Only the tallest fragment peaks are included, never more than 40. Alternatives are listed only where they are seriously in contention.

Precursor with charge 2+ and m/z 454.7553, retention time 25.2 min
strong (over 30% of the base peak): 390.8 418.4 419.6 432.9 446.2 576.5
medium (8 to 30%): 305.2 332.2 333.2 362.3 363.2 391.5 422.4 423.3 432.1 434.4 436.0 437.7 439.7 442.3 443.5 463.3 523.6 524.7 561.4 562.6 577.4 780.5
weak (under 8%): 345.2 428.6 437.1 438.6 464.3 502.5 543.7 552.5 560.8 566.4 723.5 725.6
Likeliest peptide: AGGFLMK[+57.0215]K (moderate, 70%)
Observed mass: 907.496 Da
Fragment ions:
332.2  y2
333.2  b4
362.3  y5++
390.8  y6++
419.6  y7++
463.3  y3
464.3  y3 M+1
576.5  y4
723.5  y5
780.5  y6

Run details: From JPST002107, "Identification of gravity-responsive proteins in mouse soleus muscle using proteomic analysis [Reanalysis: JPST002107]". Material from Mus musculus was analysed. The sample was digested using trypsin. Instrument and fragmentation method: LTQ Orbitrap Elite, CID. Fragments were measured at unit resolution, so match them within 0.5 m/z.